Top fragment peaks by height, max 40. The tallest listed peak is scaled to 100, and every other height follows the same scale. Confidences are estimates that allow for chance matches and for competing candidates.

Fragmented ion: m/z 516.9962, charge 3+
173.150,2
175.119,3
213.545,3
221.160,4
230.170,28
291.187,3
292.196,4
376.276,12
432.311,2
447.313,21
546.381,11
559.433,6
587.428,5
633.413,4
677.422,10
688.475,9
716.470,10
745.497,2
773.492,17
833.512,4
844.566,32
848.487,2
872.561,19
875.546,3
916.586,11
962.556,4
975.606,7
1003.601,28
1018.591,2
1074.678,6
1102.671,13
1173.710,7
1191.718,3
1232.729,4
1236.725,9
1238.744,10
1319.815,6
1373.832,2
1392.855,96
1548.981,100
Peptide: (+229.16)-K(+229.16)EGVMVAK(+229.16)
Posterior probability: 99%
Calculated mass: 1547.9678 Da
Error: -0.6 ppm
Residues whose order the peaks leave open: none
Assigned peaks:
376.28,y1
447.31,y2
546.38,y3
677.42,y4
833.51,y6
962.56,y7
587.43,b1
716.47,b2
773.49,b3
872.56,b4
1003.60,b5
1102.67,b6
1173.71,b7
559.43,a1
688.48,a2
745.50,a3
844.57,a4
975.61,a5
1074.68,a6
1548.98,precursor
230.17,tag ion

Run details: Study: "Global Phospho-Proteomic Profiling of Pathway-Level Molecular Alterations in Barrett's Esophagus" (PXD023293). The sample was obtained from Homo sapiens. Conditions of this sample: material: esophageal biopsy; multiplexed: Barrett's esophagus, paired adjacent normal and non-Barrett's control biopsies. The proteins underwent trypsin digestion. Acquisition was done on Q Exactive HF-X. Where isotope peaks gave a fragment's charge, it was converted to its singly charged m/z.